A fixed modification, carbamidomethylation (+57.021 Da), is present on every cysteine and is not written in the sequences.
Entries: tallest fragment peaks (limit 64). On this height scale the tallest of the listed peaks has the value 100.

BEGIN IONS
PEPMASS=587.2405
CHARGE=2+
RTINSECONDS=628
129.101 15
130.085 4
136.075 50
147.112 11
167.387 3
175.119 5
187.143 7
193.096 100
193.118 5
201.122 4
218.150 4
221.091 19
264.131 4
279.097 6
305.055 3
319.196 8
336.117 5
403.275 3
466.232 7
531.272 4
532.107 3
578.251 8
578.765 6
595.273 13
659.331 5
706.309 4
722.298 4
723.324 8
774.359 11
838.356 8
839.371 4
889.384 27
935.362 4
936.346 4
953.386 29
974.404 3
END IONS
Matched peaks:
147.112 y1 +K
218.150 y2 +A
319.196 y3 +T
466.232 y4 +M[Oxidation]
595.273 y5 +E
723.324 y6 +Q
838.356 y7 +D
953.386 y8 +D
221.091 b2 +GY
336.117 b3 +D
129.101 y1-H2O
130.085 y1-NH3
201.122 y2-NH3
531.272 y5-CH4SO
578.251 y5-NH3
659.331 y6-CH4SO
706.309 y6-NH3
774.359 y7-CH4SO
889.384 y8-CH4SO
193.096 a2
279.097 internal YD
136.075 Imm-Y
Leading candidate: GYDDQEM[Oxidation]TAK (confidence 99%)
Modifications: oxidation on M7
Elemental formula: C47H72N12O21S
Precursor mass error: +0.7 ppm
Matched intensity: 86%
Bond coverage: 8 of 9
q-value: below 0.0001
Species: Caenorhabditis elegans

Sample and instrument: The biological material was derived from Caenorhabditis elegans. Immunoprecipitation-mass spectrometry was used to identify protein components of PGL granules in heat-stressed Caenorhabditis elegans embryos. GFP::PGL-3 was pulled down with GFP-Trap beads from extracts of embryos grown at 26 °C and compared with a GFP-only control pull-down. Recorded for this sample: material: embryos; treatment: heat stress (26 °C); extract: GFP-Trap immunoprecipitation. Protease: trypsin. Which instrument and fragmentation? Orbitrap Exploris 480 and HCD.